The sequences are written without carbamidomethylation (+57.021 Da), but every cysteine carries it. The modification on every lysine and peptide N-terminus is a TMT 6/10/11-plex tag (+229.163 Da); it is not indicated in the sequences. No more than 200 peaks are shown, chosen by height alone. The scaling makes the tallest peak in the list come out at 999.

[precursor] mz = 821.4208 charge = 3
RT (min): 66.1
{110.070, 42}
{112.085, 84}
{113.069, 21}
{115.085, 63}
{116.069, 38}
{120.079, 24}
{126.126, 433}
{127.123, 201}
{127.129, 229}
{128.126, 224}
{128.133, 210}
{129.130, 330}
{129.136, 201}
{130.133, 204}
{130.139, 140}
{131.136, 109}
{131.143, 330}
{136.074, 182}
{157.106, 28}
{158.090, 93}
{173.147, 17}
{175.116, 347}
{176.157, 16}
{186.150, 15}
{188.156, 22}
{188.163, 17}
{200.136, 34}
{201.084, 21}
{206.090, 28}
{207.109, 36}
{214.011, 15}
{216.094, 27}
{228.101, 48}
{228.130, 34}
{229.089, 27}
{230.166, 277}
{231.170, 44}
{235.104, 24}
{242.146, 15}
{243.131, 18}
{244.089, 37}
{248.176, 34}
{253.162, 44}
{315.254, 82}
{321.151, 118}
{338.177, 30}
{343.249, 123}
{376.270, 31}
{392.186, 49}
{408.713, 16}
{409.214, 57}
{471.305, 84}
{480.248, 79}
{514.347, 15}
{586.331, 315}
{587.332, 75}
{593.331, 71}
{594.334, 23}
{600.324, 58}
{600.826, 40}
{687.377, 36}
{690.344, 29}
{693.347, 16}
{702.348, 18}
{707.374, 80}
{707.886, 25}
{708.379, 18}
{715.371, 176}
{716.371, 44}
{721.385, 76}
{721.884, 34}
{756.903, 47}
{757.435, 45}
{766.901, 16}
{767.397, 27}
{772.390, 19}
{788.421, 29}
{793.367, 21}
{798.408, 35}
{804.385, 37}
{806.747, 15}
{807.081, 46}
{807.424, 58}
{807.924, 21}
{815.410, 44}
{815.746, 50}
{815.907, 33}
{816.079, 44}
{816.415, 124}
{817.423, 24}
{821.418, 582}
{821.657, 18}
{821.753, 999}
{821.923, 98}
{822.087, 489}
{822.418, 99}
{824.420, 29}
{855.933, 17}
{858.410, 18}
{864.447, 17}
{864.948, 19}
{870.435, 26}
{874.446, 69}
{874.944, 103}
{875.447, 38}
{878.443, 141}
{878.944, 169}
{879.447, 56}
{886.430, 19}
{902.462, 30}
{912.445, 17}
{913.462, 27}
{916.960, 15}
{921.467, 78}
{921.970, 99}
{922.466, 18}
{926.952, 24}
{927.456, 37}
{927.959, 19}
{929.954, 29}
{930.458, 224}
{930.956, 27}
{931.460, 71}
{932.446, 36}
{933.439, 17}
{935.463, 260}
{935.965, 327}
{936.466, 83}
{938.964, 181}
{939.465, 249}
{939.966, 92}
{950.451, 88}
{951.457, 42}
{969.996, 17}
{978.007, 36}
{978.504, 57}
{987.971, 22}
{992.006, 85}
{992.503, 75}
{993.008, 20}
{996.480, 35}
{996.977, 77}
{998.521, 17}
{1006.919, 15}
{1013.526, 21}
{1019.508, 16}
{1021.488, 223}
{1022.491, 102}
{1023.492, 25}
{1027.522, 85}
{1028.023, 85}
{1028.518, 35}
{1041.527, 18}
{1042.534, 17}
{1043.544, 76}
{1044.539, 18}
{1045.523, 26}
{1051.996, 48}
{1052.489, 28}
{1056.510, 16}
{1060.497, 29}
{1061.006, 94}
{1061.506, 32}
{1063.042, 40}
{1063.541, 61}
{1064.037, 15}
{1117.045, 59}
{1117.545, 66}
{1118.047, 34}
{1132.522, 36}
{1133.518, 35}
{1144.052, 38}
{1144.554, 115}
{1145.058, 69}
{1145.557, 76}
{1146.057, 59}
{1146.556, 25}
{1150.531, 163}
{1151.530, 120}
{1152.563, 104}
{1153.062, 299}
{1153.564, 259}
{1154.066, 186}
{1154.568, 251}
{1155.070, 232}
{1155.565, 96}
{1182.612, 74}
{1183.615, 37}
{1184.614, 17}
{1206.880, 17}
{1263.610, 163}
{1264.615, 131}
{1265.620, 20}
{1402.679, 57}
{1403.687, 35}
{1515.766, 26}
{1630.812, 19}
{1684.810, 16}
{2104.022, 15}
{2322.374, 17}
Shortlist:
* LQDETNLRLEAENNLAAYR - confident, 99%
Mods: only the fixed ones
Formula: C102[13C]4H173N30[15N]O36
Explained intensity: 77%
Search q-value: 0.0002
Taxon: Mus musculus
Order taken from the database: E12-N13
Marked peaks: 112.085 imm(R-NH3), 126.126 tag reporter, 127.123 tag reporter, 127.129 tag reporter, 128.126 tag reporter, 128.133 tag reporter, 129.130 tag reporter, 129.136 tag reporter, 130.133 tag reporter, 130.139 tag reporter, 131.136 tag reporter, 131.143 tag reporter, 136.074 imm(Y), 157.106 y1-H2O, 158.090 y1-NH3, 175.116 y1, 200.136 internal NL-CO, 201.084 internal EA, 207.109 internal AY-CO, 216.094 internal TN, 228.130 internal NL, 229.089 internal NN, 230.166 cleaved tag, 231.170 cleaved tag M+1, 235.104 internal AY, 243.131 internal LE, 244.089 internal QD, 315.254 a1, 321.151 y2-NH3, 338.177 y2, 343.249 b1, 392.186 y3-NH3, 409.214 y3, 471.305 b2, 480.248 y4, 586.331 b3, 587.332 b3 M+1, 593.331 y5, 594.334 y5 M+1, 600.324 b8^2, 600.826 b8^2 M+1, 687.377 a4, 690.344 y6-NH3, 707.374 y6, 708.379 y6 M+1, 715.371 b4, 716.371 b4 M+1, 721.385 b10^2, 721.884 b10^2 M+1, 756.903 b11^2, 766.901 y13^2, 767.397 y13^2 M+1, 788.421 a5, 798.408 b5-H2O, 804.385 y7-NH3, 815.410 y14-NH3^2, 815.907 y14-NH3^2 M+1, 816.415 b5, 817.423 b5 M+1, 821.418 precursor^3, 821.753 precursor^3 M+1, 822.087 precursor^3 M+2, 822.418 precursor^3 M+3, 874.446 y15^2, 874.944 y15^2 M+1, 875.447 y15^2 M+2, 878.443 b13^2, 878.944 b13^2 M+1, 879.447 b13^2 M+2, 902.462 a6, 912.445 b6-H2O, 926.952 b14-NH3^2, 927.456 b14-NH3^2 M+1, 927.959 b14-NH3^2 M+2, 929.954 y16-H2O^2, 930.458 b6, 931.460 b6 M+1, 932.446 y8-H2O, 935.463 b14^2, 935.965 b14^2 M+1, 936.466 b14^2 M+2, 938.964 y16^2, 939.465 y16^2 M+1, 939.966 y16^2 M+2, 950.451 y8, 951.457 y8 M+1, 987.971 y17-NH3^2, 992.006 b15^2, 992.503 b15^2 M+1, 993.008 b15^2 M+2, 996.480 y17^2, 996.977 y17^2 M+1, 1021.488 y9, 1022.491 y9 M+1, 1023.492 y9 M+2, 1027.522 b16^2, 1028.023 b16^2 M+1, 1028.518 b16^2 M+2, 1043.544 b7, 1044.539 b7 M+1, 1051.996 y18-NH3^2, 1052.489 y18-NH3^2 M+1, 1060.497 y18^2, 1063.042 b17^2, 1063.541 b17^2 M+1, 1064.037 b17^2 M+2, 1132.522 y10-H2O, 1133.518 y10-H2O M+1, 1150.531 y10, 1151.530 y10 M+1, 1182.612 b8-NH3, 1183.615 b8-NH3 M+1, 1184.614 b8-NH3 M+2, 1263.610 y11, 1264.615 y11 M+1, 1265.620 y11 M+2, 1402.679 y12-NH3, 1403.687 y12-NH3 M+1, 1515.766 y13-NH3

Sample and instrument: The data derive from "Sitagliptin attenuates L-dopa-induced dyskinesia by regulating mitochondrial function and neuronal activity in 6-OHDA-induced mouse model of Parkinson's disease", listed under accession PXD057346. The sample was sourced from Mus musculus. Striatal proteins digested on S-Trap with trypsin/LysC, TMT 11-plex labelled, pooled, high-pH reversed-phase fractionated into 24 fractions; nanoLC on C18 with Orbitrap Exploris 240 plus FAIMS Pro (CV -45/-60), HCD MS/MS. Sample conditions: run type: fraction series; material: striatum; mixed conditions: vehicle + L-dopa and sitagliptin + L-dopa; fraction: fraction 11. The protease here was trypsin. Instrument used: Orbitrap Exploris 240. Fragmentation used: HCD.